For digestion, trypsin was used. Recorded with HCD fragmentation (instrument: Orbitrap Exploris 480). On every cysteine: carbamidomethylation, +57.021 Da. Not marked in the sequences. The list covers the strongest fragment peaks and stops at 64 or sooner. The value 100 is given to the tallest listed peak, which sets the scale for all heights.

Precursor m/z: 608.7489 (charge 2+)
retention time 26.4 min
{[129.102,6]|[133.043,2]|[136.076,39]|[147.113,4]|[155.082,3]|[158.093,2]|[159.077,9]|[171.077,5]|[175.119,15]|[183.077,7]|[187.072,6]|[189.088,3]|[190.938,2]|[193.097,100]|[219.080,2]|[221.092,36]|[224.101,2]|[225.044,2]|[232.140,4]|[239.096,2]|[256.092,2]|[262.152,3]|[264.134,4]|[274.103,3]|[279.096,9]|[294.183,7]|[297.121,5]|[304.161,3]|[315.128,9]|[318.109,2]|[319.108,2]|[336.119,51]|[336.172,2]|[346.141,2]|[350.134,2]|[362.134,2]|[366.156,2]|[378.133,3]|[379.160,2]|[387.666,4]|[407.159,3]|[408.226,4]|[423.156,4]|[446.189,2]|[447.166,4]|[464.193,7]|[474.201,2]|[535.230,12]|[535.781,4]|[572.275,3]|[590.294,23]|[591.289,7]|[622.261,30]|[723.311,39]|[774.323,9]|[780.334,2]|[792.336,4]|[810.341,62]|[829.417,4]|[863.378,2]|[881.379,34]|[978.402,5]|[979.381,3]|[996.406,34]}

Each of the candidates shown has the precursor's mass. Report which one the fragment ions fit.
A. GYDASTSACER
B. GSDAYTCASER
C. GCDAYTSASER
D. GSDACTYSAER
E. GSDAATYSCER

A, which is GYDASTSACER.

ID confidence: near certain
Peak annotations:
ion	m/z
imm. C(cam)	133.043
imm. Y	136.076
y1-NH3	158.093
AS internal	159.077
ST-H2O internal	171.077
y1	175.119
DA internal	187.072
ST internal	189.088
a2	193.097
b2	221.092
DAS-H2O internal	256.092
DAS internal	274.103
YD internal	279.096
y2	304.161
b3-H2O	318.109
SAC internal	319.108
b3	336.119
YDA internal	350.134
a4	379.160
b4	407.159
y3-NH3	447.166
y3	464.193
y4	535.230
y5	622.261
y6	723.311
y7-H2O	792.336
y7	810.341
y8	881.379
y9-H2O	978.402
y9-NH3	979.381
y9	996.406